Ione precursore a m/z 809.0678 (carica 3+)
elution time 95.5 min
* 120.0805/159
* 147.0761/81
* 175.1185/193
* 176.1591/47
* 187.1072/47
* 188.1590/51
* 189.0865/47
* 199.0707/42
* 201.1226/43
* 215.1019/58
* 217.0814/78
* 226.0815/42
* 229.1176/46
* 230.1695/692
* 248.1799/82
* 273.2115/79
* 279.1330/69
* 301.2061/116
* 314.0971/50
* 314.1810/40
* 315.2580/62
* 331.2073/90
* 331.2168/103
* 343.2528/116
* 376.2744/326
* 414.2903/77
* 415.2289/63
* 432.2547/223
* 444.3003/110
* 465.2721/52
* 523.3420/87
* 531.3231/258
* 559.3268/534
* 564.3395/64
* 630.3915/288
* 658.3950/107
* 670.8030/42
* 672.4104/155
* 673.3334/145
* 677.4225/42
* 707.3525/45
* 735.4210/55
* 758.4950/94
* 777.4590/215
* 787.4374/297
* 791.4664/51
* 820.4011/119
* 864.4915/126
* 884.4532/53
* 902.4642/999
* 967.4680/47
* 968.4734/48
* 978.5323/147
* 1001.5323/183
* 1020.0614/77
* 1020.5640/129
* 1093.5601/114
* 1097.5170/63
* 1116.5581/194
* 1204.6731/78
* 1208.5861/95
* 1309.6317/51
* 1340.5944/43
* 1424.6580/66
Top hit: (+229.16)-TIDLDDVDTDDNSFVVTGVR, probability 99%
Chemical formula: C100[13C]4H166N25[15N]O40
Error: -1.8 ppm
Intensity explained: 69%
Bonds covered: 18 of 19
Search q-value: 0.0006
Protein match: LD24308p (orion, Q9W3M4)
Taxon: Drosophila melanogaster
Order taken from the database: G18-V19
Identified fragments: 120.08 immonium F; 175.12 y1; 187.11 int DV-CO; 189.09 int DT-CO; 199.07 int DT-H2O; 201.12 int VT; 215.10 int DV; 217.08 int DT; 229.12 int ID; 230.17 cleaved tag; 314.18 y3-NH3; 331.21 y3; 331.22 b1; 415.23 y4-NH3; 432.25 y4; 444.30 b2; 531.32 y5; 559.33 b3; 630.39 y6; 672.41 b4; 777.46 y7; 787.44 b5; 864.49 y8; 884.45 b6-H2O; 902.46 b6; 978.53 y9; 1001.53 b7; 1093.56 y10; 1116.56 b8; 1208.59 y11; 1309.63 y12; 1424.66 y13

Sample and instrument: Species sampled: Drosophila melanogaster. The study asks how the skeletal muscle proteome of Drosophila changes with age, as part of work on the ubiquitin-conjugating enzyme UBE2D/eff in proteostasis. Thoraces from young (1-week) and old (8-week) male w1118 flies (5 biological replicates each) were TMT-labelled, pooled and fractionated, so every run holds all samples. Sample conditions: run type: fraction series; strain: w1118; material: thorax (skeletal muscle), male; mixed conditions: age 1 week and 8 weeks; fraction: 4. Digest: trypsin. The instrument in this experiment was Orbitrap Fusion; ions were fragmented by HCD.